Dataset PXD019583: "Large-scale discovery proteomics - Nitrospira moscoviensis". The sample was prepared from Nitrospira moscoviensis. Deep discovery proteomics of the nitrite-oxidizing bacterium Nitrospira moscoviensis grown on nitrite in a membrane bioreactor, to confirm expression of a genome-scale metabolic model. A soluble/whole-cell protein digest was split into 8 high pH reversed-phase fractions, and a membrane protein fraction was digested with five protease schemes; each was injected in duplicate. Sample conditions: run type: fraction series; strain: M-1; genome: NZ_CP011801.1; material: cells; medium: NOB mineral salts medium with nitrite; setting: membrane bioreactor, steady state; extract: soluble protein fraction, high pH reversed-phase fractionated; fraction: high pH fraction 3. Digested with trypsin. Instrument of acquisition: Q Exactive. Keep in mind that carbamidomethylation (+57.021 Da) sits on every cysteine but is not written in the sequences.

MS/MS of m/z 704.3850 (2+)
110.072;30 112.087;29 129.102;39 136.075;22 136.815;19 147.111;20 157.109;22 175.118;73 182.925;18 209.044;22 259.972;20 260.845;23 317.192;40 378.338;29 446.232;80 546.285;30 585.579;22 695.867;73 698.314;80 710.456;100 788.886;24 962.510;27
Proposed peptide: RILVIDHDEAAR [0.90]
Theoretical neutral mass: 1406.7630 Da
Cleavages seen: 4 of 11
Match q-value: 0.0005
Protein match: Response regulatory domain-containing protein (NITMOv2_4041, A0A0K2GHK2)
Organism: Nitrospira moscoviensis
Measured neutral mass: 1406.755 Da
Peaks accounted for:
110.072;30(H immonium) 112.087;29(R-NH3 immonium) 129.102;39(?) 136.075;22(?) 136.815;19(?) 147.111;20(?) 157.109;22(y1-H2O) 175.118;73(y1) 182.925;18(?) 209.044;22(?) 259.972;20(?) 260.845;23(?) 317.192;40(y3) 378.338;29(?) 446.232;80(y4) 546.285;30(b9++) 585.579;22(?) 695.867;73(precursor-NH3++) 698.314;80(y6) 710.456;100(b6) 788.886;24(?) 962.510;27(?)